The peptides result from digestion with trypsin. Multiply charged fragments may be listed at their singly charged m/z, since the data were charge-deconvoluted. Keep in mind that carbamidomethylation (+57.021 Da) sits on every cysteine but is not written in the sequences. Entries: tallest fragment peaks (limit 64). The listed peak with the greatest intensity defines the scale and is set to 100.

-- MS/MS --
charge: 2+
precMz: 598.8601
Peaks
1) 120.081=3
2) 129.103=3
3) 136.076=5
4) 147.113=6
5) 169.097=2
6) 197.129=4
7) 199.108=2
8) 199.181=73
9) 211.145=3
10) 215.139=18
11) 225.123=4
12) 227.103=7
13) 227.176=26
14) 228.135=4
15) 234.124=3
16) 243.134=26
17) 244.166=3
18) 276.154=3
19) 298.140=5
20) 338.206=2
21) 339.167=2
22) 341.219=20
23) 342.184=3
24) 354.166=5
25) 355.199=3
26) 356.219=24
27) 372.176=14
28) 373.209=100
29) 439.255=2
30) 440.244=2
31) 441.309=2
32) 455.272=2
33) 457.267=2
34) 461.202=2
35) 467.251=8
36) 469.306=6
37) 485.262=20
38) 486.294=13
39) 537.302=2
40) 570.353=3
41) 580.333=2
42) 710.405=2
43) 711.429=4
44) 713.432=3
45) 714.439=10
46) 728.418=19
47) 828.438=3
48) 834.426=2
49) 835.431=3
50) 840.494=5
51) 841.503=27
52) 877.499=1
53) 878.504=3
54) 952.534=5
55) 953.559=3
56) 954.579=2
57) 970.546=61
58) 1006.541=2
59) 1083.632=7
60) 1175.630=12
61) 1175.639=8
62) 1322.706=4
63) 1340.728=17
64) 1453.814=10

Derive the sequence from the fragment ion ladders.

Precursor: m/z 598.8601; charge: 2+; neutral mass: 1195.706 Da.

The y ions, taken from the C-terminus, build up from water plus a proton (19.018):
y1 147.113: +128.095 = K
y2 276.154: +129.041 = E
y3 373.209: +97.055 = P
y4 486.294: +113.085 = L/I
y6 728.418: +242.124 = a gap that may be E + L/I, or K + N (this step gives no order)
y7 841.503: +113.085 = L/I
y8 970.546: +129.043 = E
y9 1083.632: +113.086 = L/I
Between the last y ion and the whole peptide (MH+): 113.08 = L/I

From the N-terminus, the b series, with one proton (1.007) as its origin:
b2 227.176: +226.169 = a mass that would fit L/I + L/I
b3 356.219: +129.043 = E
b4 469.306: +113.087 = L/I
b6 711.429: +242.123 = a gap that may be E + L/I, or K + N (this step gives no order)

So far the sequence reads LLEL(242.123 Da)LPEK, with masses in place of the unread parts. Leu and Ile weigh the same, so both are written L.

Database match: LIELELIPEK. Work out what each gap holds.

Gap 242.123 -> EL (242.127)
The peptide's calculated mass is 1195.706 Da.

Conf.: 99%
Assigned peaks: 129.103 is y1-H2O; 147.113 is y1; 199.108 is PE-CO internal; 199.181 is a2; 211.145 is IP internal; 215.139 is IE-CO internal; 225.123 is IE-H2O internal; 227.103 is PE internal; 227.176 is b2; 243.134 is IE internal; 276.154 is y2; 338.206 is b3-H2O; 354.166 is ELE-H2O internal; 355.199 is y3-H2O; 356.219 is b3; 372.176 is ELE internal; 373.209 is y3; 441.309 is a4; 469.306 is b4; 485.262 is IELE internal; 486.294 is y4; 580.333 is b5-H2O; 710.405 is y6-H2O; 711.429 is b6; 728.418 is y6; 841.503 is y7; 952.534 is y8-H2O; 970.546 is y8; 1083.632 is y9